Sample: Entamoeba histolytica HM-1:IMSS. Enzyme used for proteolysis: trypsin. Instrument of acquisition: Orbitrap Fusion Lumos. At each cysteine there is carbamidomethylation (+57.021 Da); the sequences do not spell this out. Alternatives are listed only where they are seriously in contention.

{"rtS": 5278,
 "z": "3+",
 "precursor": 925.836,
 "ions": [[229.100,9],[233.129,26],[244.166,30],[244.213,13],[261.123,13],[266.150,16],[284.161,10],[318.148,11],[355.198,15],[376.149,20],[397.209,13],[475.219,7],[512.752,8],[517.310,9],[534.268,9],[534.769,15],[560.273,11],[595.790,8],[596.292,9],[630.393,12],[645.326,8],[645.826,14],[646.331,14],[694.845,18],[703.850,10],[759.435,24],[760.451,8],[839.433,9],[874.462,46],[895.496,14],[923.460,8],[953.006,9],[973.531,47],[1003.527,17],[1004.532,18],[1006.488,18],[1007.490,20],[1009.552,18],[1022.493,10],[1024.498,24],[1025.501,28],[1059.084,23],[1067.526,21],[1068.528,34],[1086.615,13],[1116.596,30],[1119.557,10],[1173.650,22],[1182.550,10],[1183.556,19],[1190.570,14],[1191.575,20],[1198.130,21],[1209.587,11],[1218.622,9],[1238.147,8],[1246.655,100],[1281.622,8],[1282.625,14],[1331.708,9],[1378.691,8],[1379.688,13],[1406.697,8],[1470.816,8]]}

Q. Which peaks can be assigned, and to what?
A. int PYD at 376.149; int PYDV at 475.219; y4 at 517.310; y5 at 630.393; y6 at 759.435; y7 at 874.462; y15++ at 895.496; y16++ at 953.006; y8 at 973.531; y17++ at 1009.552; y18++ at 1059.084; y9 at 1086.615; y19++ at 1116.596; y10 at 1173.650; y20++ at 1198.130; y21-NH3++ at 1238.147; y21++ at 1246.655; y23++ at 1331.708; y13 at 1470.816

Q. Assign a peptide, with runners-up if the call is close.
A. IGIPYDVLDRYPSLSIVDEIQTLR (0.99)
Looks chimeric with: YPLADYSLTPSVAIVDPMFTM(ox)SLPK (3+, m/z 924.80): y2 at 244.166; b2 at 261.123; b5 at 560.273; y7 at 839.433; b9 at 1024.498; y9 at 1067.526; y10 at 1182.550; y11 at 1281.622; b13 at 1378.691